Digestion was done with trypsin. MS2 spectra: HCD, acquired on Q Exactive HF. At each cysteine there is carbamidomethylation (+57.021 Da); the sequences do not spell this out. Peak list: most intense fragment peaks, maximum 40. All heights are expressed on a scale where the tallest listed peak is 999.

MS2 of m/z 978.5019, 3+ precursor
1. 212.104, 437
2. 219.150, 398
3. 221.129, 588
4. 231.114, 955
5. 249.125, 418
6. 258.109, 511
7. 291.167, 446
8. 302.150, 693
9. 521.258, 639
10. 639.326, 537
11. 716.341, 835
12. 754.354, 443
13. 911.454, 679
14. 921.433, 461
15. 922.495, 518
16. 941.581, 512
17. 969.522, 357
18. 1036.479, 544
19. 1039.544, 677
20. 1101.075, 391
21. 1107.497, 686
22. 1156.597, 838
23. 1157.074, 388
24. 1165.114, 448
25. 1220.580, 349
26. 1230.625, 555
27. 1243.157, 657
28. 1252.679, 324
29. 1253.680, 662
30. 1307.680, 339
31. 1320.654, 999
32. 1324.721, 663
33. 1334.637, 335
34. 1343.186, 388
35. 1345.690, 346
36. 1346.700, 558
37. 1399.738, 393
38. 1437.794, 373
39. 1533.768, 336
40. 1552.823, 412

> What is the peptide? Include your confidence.
- FTAEGVQEIDYKDIATLKNYITESGK: very high

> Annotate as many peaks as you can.
- 231.114: b2-18
- 1156.597: y20-17^2
- 302.150: b3-18
- 911.454: y8
- 1039.544: y9
- 1324.721: y12
- 1253.680: y11
- 1243.157: y22^2
- 521.258: y5
- 221.129: a2
- 922.495: y16^2
- 258.109: int(QE)
- 1165.114: y20^2
- 291.167: y3
- 249.125: b2
- 1552.823: y14
- 1101.075: y19^2
- 1343.186: y24^2
- 1437.794: y13
- 1307.680: y23^2

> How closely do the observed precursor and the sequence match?
The deviation from the calculated m/z of 978.4975 is +4.5 ppm.

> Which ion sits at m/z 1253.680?
It is y11 at m/z 1253.680: the last 11 residues (TLKNYITESGK), charge 1+.

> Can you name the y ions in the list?
y3, y5, y8, y9, y11, y12, y13, y14, y16, y19, y20, y22, y23 and y24.